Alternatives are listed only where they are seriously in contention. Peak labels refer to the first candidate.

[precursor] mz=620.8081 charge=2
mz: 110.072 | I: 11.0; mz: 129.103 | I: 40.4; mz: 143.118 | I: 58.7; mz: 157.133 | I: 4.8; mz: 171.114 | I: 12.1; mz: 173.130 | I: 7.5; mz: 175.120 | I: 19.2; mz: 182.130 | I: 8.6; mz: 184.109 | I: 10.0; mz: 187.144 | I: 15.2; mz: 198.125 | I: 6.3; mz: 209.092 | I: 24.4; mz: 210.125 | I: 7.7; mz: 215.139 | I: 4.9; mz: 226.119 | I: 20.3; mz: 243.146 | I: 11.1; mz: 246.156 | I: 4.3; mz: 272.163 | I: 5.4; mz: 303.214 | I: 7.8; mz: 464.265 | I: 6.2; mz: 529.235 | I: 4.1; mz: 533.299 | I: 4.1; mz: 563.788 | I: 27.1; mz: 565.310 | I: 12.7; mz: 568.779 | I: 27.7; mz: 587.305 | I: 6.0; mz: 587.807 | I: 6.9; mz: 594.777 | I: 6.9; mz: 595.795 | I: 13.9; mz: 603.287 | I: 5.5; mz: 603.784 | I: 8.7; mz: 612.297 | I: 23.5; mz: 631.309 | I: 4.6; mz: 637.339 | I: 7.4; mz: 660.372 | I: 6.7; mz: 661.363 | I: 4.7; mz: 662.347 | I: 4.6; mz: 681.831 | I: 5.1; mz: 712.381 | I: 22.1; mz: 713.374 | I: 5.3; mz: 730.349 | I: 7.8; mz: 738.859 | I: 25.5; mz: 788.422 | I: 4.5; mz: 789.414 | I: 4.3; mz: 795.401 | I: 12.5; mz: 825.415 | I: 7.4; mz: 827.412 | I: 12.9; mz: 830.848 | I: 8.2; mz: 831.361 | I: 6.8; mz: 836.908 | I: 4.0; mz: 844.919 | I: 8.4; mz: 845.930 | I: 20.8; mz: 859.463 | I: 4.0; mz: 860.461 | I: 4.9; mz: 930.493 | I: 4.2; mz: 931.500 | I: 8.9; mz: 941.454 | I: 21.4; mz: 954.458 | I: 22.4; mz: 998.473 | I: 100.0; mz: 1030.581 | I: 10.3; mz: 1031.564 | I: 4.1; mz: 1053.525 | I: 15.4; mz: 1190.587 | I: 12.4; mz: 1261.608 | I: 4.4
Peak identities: 175.120 = y1 | 226.119 = b2-NH3 | 243.146 = b2 | 246.156 = y2 | 464.265 = y4 | 529.235 = b5 | 563.788 = y10²⁺ | 565.310 = y5 | 612.297 = prec-NH3²⁺ | 712.381 = y6 | 827.412 = y7 | 831.361 = b8-NH3 | 941.454 = y8 | 998.473 = y9
ID: NKGNDFTAFAR
Chance of being right: 99%
Next best: none
Modified residues: none
Elemental formula: C54H81N17O17
Calculated monoisotopic mass: 1239.5996 Da
Precursor mass error: +1.6 ppm
Matched intensity: 35%
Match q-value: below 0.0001
Residues whose order the peaks leave open: A8-F9
Further peaks fit a co-eluting peptide: GITINTAHVEYETEKR (3+, m/z 620.99): 171.114 = b2 | 272.163 = b3 | 303.214 = y2 | 662.347 = y5 | 825.415 = y6 | 954.458 = y7 | 1053.525 = y8 | 1190.587 = y9

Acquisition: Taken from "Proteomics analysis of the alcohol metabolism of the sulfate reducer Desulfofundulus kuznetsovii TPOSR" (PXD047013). The sample originates from Desulfofundulus sp. TPOSR. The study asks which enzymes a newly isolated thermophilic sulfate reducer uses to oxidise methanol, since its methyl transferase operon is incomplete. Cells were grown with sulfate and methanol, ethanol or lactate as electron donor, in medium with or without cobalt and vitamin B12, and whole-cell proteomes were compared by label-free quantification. Sample conditions: strain: TPOSR (DSM 110707); genome: GCF_011393055.1; material: cells; treatment: lactate (20 mM) as electron donor; time: mid-exponential phase. Digestion protease: trypsin. Tandem mass spectra were obtained on Orbitrap Exploris 480 by means of HCD fragmentation.